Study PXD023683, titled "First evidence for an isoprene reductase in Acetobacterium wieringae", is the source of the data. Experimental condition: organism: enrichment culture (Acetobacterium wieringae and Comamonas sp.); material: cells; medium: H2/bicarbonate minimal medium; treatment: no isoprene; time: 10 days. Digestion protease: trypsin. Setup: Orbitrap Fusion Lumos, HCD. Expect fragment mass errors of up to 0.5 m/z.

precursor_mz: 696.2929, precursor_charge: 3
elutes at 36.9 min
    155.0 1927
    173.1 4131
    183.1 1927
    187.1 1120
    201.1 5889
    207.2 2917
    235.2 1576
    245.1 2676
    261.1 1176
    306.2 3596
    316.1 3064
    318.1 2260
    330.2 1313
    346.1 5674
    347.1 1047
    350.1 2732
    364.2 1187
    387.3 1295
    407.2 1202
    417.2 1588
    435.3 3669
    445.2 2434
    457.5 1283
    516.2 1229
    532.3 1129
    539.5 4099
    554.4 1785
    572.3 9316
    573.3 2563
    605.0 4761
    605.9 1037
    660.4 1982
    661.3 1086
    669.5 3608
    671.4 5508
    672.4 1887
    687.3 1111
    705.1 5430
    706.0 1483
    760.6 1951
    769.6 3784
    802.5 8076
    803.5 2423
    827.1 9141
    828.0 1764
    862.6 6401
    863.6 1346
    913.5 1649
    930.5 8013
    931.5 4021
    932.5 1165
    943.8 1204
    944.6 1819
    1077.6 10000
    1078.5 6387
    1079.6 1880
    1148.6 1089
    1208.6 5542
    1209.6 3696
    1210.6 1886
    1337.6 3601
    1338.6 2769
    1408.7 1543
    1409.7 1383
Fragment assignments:
| m/z | ion |
|---|---|
| 306.2 | y2 +MR |
| 572.3 | y4 +HE |
| 671.4 | y5 +V |
| 802.5 | y6 +M |
| 930.5 | y7 +Q |
| 1077.6 | y8 +F |
| 539.5 | y8^2+ |
| 1208.6 | y9 +M |
| 605.0 | y9^2+ |
| 1337.6 | y10 +E |
| 669.5 | y10^2+ |
| 1408.7 | y11 +A |
| 705.1 | y11^2+ |
| 769.6 | y12^2+ +E |
| 862.6 | y14^2+ +AD |
| 943.8 | y15^2+ +Y |
| 201.1 | b2 +EA |
| 364.2 | b3 +Y |
| 913.5 | y7-NH3 |
| 660.4 | y10-H2O^2+ |
| 760.6 | y12-H2O^2+ |
| 183.1 | b2-H2O |
| 532.3 | b5-H2O |
| 173.1 | a2 |
| 407.2 | a4 |
| 417.2 | b4-H2O or y3-H2O |
| 435.3 | y3 or b4 |
| 827.1 | y13^2+ or b14^2+ |
| 573.3 | y4 iso1 |
| 672.4 | y5 iso1 |
| 803.5 | y6 iso1 |
| 931.5 | y7 iso1 |
| 1078.5 | y8 iso1 |
| 1209.6 | y9 iso1 |
| 1338.6 | y10 iso1 |
| 1409.7 | y11 iso1 |
Potential peptides:
1. EAYADEAEMFQMVHEMR (confident)
Molecular formula: C88H131N23O30S3
Precursor mass error: -1.2 ppm
Matched intensity: 74%
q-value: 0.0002